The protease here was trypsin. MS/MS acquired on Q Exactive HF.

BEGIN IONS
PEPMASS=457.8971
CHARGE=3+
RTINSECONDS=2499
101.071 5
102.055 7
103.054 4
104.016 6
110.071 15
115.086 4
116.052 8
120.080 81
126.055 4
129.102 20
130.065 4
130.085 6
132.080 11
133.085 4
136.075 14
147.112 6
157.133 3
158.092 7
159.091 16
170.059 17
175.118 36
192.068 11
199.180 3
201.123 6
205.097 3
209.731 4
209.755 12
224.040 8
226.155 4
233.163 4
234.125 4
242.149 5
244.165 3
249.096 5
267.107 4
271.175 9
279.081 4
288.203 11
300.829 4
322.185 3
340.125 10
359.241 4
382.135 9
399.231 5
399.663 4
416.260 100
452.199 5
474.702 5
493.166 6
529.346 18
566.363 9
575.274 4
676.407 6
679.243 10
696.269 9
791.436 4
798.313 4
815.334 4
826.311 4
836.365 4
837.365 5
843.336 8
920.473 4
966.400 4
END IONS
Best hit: WQHEDFLGALR
Match probability: 75%
Close rivals: WQHEDFLGAIR (25%)
The I/L forms fit the peaks equally well.
Fragment matches, assuming the first: 101.071 [imm Q], 102.055 [imm E], 110.071 [imm H], 120.080 [imm F], 158.092 [y1-NH3], 159.091 [imm W], 175.118 [y1], 242.149 [internal LGA], 249.096 [internal HE-H2O], 267.107 [internal HE], 271.175 [y2-NH3], 288.203 [y2], 340.125 [b5-NH3^2], 359.241 [y3], 382.135 [internal HED], 399.231 [y4-NH3], 416.260 [y4], 452.199 [b3], 529.346 [y5], 676.407 [y6], 679.243 [b5-NH3], 696.269 [b5], 791.436 [y7], 826.311 [b6-NH3], 843.336 [b6], 920.473 [y8]